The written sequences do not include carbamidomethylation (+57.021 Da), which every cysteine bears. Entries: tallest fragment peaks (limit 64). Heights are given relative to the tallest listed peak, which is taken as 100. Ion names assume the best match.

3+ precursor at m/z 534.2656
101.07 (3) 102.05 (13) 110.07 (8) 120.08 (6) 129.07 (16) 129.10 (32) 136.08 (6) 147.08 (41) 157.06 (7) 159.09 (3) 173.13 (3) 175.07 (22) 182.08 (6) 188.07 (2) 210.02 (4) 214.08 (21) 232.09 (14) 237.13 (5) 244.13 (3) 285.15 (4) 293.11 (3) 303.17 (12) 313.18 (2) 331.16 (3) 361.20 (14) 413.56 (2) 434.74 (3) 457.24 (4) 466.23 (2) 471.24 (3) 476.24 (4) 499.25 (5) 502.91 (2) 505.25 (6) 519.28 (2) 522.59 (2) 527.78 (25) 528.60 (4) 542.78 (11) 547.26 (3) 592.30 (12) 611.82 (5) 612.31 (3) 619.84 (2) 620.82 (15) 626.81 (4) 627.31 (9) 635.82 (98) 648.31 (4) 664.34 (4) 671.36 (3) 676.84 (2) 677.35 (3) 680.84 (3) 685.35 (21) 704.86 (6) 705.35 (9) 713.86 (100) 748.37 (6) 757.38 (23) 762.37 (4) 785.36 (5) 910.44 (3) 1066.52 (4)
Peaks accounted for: 361.20 -> y2; 547.26 -> y4; 648.31 -> y5; 785.36 -> y6; 471.24 -> y7²⁺; 527.78 -> y8²⁺; 592.30 -> y9²⁺; 635.82 -> y10²⁺; 685.35 -> y11²⁺; 457.24 -> y11³⁺; 713.86 -> y12²⁺; 476.24 -> y12³⁺; 757.38 -> y13²⁺; 505.25 -> y13³⁺; 175.07 -> b2; 232.09 -> b3; 331.16 -> b4; 626.81 -> y10-H2O²⁺; 627.31 -> y10-NH3²⁺; 676.84 -> y11-NH3²⁺; 704.86 -> y12-H2O²⁺; 705.35 -> y12-NH3²⁺; 748.37 -> y13-H2O²⁺; 157.06 -> b2-H2O; 214.08 -> b3-H2O; 147.08 -> a2; 303.17 -> a4; 244.13 -> internal-SGV; 102.05 -> imm(E); 110.07 -> imm(H); 159.09 -> imm(W); 677.35 -> y11-NH3²⁺+i
Proposed sequence: SSGVSEIRHTADRW - high
Elemental formula: C67H105N23O23
Calculated monoisotopic mass: 1599.7754 Da
Precursor error: -0.2 ppm

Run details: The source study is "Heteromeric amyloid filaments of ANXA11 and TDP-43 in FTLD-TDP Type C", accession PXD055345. The material is from Homo sapiens. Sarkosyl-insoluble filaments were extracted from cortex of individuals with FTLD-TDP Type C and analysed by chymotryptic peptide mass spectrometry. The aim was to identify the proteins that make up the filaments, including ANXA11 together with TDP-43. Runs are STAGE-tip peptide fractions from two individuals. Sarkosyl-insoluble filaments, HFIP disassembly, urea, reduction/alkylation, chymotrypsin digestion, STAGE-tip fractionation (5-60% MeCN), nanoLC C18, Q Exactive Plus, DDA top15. Sample conditions: material: prefrontal cortex, sarkosyl-insoluble filament extract; clinical group: FTLD-TDP type C; extract: sarkosyl-insoluble, chymotrypsin digest; fraction: 3. Protein digestion was performed with chymotrypsin. Spectra from Q Exactive Plus, fragmentation method HCD.